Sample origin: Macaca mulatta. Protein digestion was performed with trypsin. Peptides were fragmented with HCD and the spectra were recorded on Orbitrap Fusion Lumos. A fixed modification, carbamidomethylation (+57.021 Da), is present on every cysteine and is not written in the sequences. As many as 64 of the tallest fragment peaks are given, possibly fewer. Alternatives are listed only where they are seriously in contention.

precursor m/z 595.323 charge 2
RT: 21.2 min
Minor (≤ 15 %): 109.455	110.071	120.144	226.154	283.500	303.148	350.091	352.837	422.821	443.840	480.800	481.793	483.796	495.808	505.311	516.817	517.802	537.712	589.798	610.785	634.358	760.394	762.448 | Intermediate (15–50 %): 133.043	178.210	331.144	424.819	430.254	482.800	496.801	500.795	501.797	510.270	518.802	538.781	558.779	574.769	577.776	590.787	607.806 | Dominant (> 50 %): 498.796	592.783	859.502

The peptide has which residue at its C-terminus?
Arginine, written R.

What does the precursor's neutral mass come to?
Take the m/z, subtract 1.00728, multiply what remains by 2, and you get 1188.631 Da.

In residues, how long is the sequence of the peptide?
Number of residues: 10.

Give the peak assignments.
ion	m/z
imm. C(cam)	133.043
a_3	303.148
b_3	331.144
y_7^2+	430.254
y_4	505.311
y_8^2+	510.270
y_9^2+	538.781
y_5	634.358
y_6	762.448
y_7	859.502

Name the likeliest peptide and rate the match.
{"LGCPKEKTTR": 0.99}